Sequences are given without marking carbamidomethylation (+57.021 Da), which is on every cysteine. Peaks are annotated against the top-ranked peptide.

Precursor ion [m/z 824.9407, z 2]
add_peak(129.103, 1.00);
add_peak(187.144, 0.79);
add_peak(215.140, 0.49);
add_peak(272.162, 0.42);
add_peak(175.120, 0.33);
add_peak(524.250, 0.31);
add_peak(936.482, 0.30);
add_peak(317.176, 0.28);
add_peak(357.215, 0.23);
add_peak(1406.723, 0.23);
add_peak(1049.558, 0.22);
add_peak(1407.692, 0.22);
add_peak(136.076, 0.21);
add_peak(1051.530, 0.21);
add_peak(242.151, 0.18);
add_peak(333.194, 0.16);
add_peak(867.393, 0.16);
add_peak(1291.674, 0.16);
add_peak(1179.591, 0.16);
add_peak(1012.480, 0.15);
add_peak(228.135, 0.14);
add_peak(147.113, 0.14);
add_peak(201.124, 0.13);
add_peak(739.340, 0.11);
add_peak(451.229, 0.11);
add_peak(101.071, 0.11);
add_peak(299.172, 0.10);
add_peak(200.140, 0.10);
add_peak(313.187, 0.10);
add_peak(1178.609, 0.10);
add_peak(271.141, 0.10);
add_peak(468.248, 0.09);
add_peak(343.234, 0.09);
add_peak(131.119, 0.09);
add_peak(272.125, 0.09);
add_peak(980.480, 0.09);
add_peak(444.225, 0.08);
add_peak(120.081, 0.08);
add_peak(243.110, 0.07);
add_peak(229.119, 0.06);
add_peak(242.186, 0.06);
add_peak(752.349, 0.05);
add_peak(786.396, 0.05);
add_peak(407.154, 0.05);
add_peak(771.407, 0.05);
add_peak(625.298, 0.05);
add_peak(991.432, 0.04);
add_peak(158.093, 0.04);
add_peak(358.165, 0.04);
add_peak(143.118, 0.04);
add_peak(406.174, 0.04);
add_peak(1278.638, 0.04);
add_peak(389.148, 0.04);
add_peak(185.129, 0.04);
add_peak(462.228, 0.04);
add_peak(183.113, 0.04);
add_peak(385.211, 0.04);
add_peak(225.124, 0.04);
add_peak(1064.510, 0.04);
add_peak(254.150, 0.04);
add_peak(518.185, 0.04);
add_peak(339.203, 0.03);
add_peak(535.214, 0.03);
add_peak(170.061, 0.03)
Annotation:
147.113,y_1+
333.194,y_2+
462.228,y_3+
625.298,y_4+
739.340,y_5+
867.393,y_6+
980.480,y_7+
1051.530,y_8+
1278.638,y_10+
215.140,b_2+
272.162,b_3+
129.103,y_1-H2O+
444.225,y_3-H2O+
254.150,b_3-H2O+
468.248,b_5-NH3+
187.144,a_2+
271.141,internal GVN
299.172,internal NIA
313.187,internal AIQ
389.148,internal NYE-H2O
406.174,internal QNY
407.154,internal NYE
535.214,internal QNYE
101.071,immonium Q
136.076,immonium Y
Peptide call: TLGVNIAIQNYEWK - confident, 99%
Theoretical neutral mass: 1647.8621 Da; Mass error: +2.9 ppm; Backbone bonds with an ion: 11 of 13; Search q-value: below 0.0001; Residues whose order the peaks leave open: T1-L2, N5-I6

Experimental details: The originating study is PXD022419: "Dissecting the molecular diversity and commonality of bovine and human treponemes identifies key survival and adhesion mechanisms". Conditions of this sample: material: cell pellet. The peptides result from digestion with trypsin. Instrument: Q Exactive.